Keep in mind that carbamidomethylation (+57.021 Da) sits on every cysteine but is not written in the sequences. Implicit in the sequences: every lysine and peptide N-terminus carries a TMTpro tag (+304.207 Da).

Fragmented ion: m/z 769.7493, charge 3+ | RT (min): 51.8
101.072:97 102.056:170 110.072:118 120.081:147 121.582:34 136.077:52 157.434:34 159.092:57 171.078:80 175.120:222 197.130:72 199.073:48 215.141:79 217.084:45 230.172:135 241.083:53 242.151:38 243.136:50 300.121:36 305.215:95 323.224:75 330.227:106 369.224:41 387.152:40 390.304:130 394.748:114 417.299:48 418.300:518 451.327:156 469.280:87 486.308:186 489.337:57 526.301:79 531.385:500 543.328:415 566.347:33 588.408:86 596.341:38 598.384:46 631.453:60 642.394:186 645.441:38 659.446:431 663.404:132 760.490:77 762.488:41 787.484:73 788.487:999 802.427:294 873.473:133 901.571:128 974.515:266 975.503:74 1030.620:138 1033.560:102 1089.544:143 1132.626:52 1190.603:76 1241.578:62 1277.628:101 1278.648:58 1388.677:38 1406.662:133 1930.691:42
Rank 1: ILQEIESTDTACVGPTLR - 99%
PTMs: only the fixed ones
Monoisotopic mass: 2306.2113 Da
Bond coverage: 15 of 17
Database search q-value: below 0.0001
Observed mass: 2306.226 Da
Residues the ladder does not order: P15-L17
Identified fragments: Q immonium at 101.072, E immonium at 102.056, y1 at 175.120, int. TL-H2O at 197.130, int. ES-H2O at 199.073, int. TL at 215.141, int. ES at 217.084, int. LQ at 242.151, int. EI at 243.136, tag ion at 305.215, a1 at 390.304, b1 at 418.300, y4-NH3 at 469.280, y4 at 486.308, y5-NH3 at 526.301, b2 at 531.385, y5 at 543.328, a3 at 631.453, y6 at 642.394, b3 at 659.446, a4 at 760.490, b4 at 788.487, y7 at 802.427, y8 at 873.473, b5 at 901.571, y9 at 974.515, b6 at 1030.620, y10 at 1089.544, y11 at 1190.603, y12 at 1277.628, y13 at 1406.662

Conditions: Sample origin: Mus musculus. Medial prefrontal cortex lysed in SDS buffer with protease inhibitors, reduced with DTT, alkylated with iodoacetamide, acetone precipitated, digested, TMT labelled; LC-MS/MS on Orbitrap Fusion Lumos. Recorded for this sample: material: medial prefrontal cortex. Protein digestion was performed with trypsin. The experiment used Orbitrap Fusion Lumos as its mass spectrometer.